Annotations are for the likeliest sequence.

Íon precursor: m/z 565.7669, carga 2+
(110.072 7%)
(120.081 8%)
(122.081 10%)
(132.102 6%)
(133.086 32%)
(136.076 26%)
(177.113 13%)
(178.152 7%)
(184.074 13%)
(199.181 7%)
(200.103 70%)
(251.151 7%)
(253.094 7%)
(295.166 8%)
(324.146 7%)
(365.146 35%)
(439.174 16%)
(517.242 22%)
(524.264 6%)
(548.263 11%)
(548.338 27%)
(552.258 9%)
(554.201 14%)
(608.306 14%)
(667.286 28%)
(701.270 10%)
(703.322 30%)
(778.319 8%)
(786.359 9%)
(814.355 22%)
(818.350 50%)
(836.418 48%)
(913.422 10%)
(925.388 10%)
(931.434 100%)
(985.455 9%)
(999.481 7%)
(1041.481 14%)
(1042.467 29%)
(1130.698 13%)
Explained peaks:
517.242,y4
703.322,y5
818.350,y6
931.434,y7
200.103,b2
913.422,y7-H2O
1041.481,y8-H2O
1042.467,y8-NH3
253.094,internal-HD
324.146,internal-WH
439.174,internal-DWH
552.258,internal-IDWH
554.201,internal-DWHD
110.072,immonium H
120.081,immonium F
Match: AQIDWHDFV
Match confidence: 99%
Elemental formula: C53H71N13O15
Matched intensity: 50%
Backbone bonds with an ion: 4 of 8
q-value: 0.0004
Protein match: Splicing factor 3A subunit 1 (SF3A1, Q15459)
Position in protein: 272-280
Measured neutral mass: 1129.519 Da

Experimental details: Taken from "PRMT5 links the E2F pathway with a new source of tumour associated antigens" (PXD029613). Organism of origin: Homo sapiens. Experimental condition: strain: HCT116; material: colon cancer cells. Enzyme: none (no digestion step). Instrument of acquisition: Orbitrap Fusion Lumos.